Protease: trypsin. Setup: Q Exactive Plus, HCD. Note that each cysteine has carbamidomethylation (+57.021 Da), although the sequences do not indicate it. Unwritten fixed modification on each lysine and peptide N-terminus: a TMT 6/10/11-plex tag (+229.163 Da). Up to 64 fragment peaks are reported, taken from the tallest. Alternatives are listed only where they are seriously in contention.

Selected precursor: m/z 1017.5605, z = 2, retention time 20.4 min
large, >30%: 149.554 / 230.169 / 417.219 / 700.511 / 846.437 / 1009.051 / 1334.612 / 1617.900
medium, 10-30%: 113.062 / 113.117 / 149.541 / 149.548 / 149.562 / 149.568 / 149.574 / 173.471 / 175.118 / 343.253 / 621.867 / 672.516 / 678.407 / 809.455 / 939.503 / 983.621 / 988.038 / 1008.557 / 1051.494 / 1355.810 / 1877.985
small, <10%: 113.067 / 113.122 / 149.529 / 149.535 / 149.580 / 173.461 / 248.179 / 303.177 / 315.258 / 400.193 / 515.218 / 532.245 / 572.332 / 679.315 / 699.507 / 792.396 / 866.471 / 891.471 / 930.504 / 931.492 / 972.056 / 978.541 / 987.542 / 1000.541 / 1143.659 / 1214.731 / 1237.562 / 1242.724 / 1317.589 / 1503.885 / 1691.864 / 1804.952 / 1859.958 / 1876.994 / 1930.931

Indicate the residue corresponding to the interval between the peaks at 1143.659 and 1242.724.
The observed gap, 99.065, agrees with the residue mass of valine (V), 99.068.

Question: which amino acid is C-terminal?
R (arginine).

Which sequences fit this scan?
LKPGECVIFDNQR (firm)

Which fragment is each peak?
| m/z | ion |
|---|---|
| 175.12 | y1 |
| 230.17 | cleaved tag |
| 303.18 | y2 |
| 315.26 | a1 |
| 343.25 | b1 |
| 400.19 | y3-NH3 |
| 417.22 | y3 |
| 515.22 | y4-NH3 |
| 532.25 | y4 |
| 572.33 | b6^2+ |
| 621.87 | b7^2+ |
| 672.52 | a2 |
| 678.41 | b8^2+ |
| 679.32 | y5 |
| 700.51 | b2 |
| 792.40 | y6 |
| 809.46 | b10^2+ |
| 846.44 | y12^2+ |
| 866.47 | b11^2+ |
| 891.47 | y7 |
| 930.50 | b12^2+ |
| 983.62 | b5 |
| 1008.56 | parent-H2O^2+ |
| 1009.05 | parent-NH3^2+ |
| 1051.49 | y8 |
| 1143.66 | b6 |
| 1214.73 | a7 |
| 1237.56 | y10 |
| 1242.72 | b7 |
| 1317.59 | y11-NH3 |
| 1334.61 | y11 |
| 1355.81 | b8 |
| 1617.90 | b10 |
| 1691.86 | y12 |

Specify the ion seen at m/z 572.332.
The ion observed at m/z 572.332 is b6^2+. It represents the first 6 residues (LKPGEC), charge 2+.

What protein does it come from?
Gamma-butyrobetaine hydroxylase-like protein (CTHT_0019990, G0S378, Chaetomium thermophilum), residues 487 to 499.

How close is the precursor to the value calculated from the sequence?
The calculated value is m/z 1017.5640, and the resulting error is -3.4 ppm.